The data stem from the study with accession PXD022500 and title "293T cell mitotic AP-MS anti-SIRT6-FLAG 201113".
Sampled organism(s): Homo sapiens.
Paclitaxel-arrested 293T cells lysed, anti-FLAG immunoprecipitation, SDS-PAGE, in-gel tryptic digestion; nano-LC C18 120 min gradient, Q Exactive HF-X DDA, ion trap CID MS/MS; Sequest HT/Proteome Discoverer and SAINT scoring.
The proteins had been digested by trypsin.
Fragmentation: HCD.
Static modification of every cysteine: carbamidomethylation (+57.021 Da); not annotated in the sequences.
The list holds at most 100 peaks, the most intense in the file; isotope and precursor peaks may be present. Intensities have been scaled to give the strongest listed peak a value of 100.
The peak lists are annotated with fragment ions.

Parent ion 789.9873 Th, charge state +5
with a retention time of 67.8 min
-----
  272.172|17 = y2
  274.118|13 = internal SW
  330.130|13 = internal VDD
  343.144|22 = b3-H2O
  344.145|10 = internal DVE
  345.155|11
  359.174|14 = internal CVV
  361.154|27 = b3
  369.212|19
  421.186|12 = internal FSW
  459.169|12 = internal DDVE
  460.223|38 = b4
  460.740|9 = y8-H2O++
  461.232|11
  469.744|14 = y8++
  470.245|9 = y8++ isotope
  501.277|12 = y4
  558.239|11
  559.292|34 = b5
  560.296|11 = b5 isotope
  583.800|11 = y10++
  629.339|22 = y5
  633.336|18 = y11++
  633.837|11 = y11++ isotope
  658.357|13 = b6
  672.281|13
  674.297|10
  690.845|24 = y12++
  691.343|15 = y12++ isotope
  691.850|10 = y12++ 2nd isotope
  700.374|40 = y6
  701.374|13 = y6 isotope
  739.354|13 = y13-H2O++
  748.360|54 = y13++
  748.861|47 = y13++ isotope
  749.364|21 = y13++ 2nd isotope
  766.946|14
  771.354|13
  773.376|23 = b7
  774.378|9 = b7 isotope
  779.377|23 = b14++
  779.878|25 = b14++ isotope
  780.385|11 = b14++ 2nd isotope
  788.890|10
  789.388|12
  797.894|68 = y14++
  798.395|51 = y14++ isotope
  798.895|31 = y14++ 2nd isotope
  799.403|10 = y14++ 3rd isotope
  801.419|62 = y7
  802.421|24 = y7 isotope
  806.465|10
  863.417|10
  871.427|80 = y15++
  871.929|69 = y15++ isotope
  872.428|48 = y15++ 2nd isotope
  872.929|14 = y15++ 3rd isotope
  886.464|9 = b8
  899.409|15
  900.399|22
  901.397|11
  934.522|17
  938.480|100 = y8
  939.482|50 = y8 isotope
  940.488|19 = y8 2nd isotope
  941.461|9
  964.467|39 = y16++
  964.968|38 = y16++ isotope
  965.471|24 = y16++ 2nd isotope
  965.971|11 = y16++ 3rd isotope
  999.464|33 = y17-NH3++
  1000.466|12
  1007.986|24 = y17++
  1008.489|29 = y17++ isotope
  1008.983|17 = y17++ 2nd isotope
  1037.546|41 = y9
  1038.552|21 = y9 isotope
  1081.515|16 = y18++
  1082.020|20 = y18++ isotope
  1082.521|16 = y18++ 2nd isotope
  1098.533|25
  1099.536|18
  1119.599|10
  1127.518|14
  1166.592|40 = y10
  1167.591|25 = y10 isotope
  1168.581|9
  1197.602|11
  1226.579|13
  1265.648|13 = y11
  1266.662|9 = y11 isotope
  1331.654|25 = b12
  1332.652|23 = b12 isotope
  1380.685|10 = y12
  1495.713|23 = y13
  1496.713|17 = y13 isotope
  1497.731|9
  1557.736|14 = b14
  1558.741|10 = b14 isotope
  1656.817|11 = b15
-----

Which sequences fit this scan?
{"VTCVVVDISKDDPEVQFSWFVDDVEVHTAQTQPR": "very high"}

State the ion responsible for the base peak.
The ion observed at m/z 938.480 is y8. It represents the last 8 residues (HTAQTQPR), charge 1+.